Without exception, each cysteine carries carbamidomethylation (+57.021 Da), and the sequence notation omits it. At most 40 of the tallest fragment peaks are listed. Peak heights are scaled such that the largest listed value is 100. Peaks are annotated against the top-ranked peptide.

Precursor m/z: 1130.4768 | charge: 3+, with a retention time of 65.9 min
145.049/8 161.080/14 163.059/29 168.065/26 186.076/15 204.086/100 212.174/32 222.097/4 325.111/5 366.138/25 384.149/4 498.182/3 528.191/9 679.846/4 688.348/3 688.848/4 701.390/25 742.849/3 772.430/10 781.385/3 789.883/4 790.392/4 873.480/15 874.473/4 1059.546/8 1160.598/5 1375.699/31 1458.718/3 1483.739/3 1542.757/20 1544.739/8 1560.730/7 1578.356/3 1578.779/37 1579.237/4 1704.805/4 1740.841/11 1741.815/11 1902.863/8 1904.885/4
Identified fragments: 701.39 y7; 772.43 y8 +A; 873.48 y9 +T; 1059.55 y10 +W; 1160.60 y11 +T; 168.07 HexNAc-2H2O oxonium; 186.08 HexNAc-H2O oxonium; 204.09 HexNAc oxonium; 366.14 HexHexNAc oxonium; 528.19 Hex2HexNAc oxonium; 688.35 Y0(2+); 789.88 Y1(2+); 1375.70 Y0; 1578.78 Y1; 688.85 Y0(2+) 13C; 790.39 Y1(2+) 13C
Interpretation: NTTWTAPAGTTVR plus an N-glycan near 2013 Da; its composition is open, taking the precursor as the M+1 isotope peak (90%)

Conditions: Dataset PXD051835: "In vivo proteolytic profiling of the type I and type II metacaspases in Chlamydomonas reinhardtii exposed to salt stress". The sample was taken from Chlamydomonas reinhardtii. Conditions of this sample: material: cells; extract: N-terminal peptides enriched by strong cation exchange; mix: wild type (light label) and metacaspase mutant (heavy label). Digestion was done with trypsin. Setup: Q Exactive HF, HCD.